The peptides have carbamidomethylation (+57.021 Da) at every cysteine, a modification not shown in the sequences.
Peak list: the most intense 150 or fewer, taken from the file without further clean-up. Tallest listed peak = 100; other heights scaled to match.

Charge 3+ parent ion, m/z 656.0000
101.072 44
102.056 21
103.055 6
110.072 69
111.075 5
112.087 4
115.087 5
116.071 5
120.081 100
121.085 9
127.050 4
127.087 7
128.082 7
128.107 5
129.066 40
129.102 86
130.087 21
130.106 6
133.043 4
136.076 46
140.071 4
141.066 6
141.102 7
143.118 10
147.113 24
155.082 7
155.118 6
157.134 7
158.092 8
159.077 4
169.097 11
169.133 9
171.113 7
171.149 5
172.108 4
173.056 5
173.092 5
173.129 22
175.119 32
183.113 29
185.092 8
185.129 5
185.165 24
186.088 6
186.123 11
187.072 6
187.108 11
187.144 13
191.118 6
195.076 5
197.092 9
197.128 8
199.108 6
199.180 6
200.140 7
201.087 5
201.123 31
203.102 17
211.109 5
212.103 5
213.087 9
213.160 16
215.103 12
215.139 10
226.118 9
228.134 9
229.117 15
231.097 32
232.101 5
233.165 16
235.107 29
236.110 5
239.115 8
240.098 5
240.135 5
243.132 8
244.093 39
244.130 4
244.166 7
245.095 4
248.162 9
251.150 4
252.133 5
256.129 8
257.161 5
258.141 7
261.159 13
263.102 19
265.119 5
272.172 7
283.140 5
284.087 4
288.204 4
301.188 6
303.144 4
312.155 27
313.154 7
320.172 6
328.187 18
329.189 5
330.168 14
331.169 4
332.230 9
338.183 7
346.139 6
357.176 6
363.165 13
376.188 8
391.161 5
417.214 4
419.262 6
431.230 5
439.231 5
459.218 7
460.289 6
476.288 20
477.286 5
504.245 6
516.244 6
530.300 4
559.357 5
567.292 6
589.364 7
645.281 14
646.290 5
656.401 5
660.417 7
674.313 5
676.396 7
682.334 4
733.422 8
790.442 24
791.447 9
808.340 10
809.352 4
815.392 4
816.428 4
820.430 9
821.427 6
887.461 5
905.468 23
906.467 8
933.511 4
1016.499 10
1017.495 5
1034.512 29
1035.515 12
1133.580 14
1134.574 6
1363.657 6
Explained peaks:
  332.23 y3
  419.26 y4
  476.29 y5
  589.36 y6
  676.40 y7
  733.42 y8
  790.44 y9
  905.47 y10
  1034.51 y11
  1133.58 y12
  567.29 y12²⁺
  682.33 y14²⁺
  129.07 b2
  244.09 b3
  391.16 b4
  504.25 b5
  186.12 y2-H2O
  187.11 y2-NH3
  887.46 y10-H2O
  1016.50 y11-H2O
  815.39 b8-H2O
  101.07 a2
  363.17 a4
  312.16 int VTE-H2O
  330.17 int VTE
  376.19 int DFL
  102.06 E immonium
  120.08 F immonium
  121.09 F immonium+i
  245.10 b3+i
  331.17 int VTE+i
  791.45 y9+i
  906.47 y10+i
  1017.50 y11-H2O+i
  1035.52 y11+i
  1134.57 y12+i
What it could be:
- GADFLVTEVEN(deam)GGSLGSKKG (confidence 0.99)
Modified residues: deamidation on N11 | Molecular formula: C84H136N22O32 | Calculated monoisotopic mass: 1964.9691 Da | Mass error: +4.6 ppm | Intensity explained: 33% | Protein match: Pyruvate kinase PKM (PKM, P14618) | Order not shown by the fragments: G1-A2, T7-E8, K18-G20

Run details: Organism(s): Homo sapiens. Sample details: strain: HUVEC (primary human umbilical vein endothelial cells); material: endothelial cells; treatment: interleukin 1-beta; extract: cytoplasmic fraction; method: Q Exactive, data-dependent acquisition, label-free. Fragmentation mode: HCD.